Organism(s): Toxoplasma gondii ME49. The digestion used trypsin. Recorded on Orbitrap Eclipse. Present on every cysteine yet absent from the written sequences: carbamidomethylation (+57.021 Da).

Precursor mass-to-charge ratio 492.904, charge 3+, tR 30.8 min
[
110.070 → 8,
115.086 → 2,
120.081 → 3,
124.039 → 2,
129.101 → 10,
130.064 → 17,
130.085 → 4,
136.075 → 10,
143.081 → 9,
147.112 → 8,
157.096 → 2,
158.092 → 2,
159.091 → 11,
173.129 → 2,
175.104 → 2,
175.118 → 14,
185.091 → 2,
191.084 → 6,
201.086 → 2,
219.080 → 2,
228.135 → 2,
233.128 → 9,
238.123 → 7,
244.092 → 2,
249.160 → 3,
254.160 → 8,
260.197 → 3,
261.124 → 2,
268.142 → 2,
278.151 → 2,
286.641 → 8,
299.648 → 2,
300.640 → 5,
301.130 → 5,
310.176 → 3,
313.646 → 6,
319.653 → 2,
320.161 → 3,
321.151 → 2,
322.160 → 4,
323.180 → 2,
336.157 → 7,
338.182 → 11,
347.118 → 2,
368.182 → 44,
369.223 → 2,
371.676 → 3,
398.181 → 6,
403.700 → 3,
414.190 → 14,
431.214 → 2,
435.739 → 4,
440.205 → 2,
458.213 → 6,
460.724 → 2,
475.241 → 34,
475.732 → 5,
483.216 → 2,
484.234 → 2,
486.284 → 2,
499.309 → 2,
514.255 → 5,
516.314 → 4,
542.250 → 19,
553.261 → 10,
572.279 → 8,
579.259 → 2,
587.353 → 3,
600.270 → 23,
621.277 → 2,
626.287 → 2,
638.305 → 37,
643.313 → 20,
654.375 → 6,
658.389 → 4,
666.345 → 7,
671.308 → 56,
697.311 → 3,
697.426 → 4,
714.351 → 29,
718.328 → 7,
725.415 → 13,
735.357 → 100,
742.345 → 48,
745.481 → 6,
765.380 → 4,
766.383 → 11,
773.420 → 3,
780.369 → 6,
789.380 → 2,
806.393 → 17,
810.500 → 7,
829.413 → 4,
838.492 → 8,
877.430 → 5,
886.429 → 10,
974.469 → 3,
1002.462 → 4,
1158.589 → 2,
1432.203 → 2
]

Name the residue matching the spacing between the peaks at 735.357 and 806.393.
The spacing of 71.036 matches alanine (A), whose residue mass is 71.037.

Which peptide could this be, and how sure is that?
{"RPCWAAPYHYR": 0.99}

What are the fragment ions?
735.357	y5
671.308	b5
742.345	b6
368.182	y5++
638.305	y4
475.241	y3
714.351	a6
600.270	b4
643.313	a5
806.393	y6
175.118	y1
414.190	b3
159.091	W immonium
338.182	y2
136.075	Y immonium
233.128	internal PY-CO
143.081	internal AA
110.070	H immonium
254.160	b2
572.279	a4
718.328	y5-NH3
238.123	y3++
336.157	b5++
398.181	internal PYH
458.213	y3-NH3
877.430	y7
300.640	b4++
301.130	internal YH
1002.462	b8
371.676	b6++
403.700	y6++
974.469	a8
347.118	internal CW
319.653	y4++
158.092	y1-NH3
621.277	y4-NH3
261.124	internal PY
321.151	y2-NH3
115.086	internal AA-CO

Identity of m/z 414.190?
At m/z 414.190: b3, corresponding to the first 3 residues (RPC), charge 1+.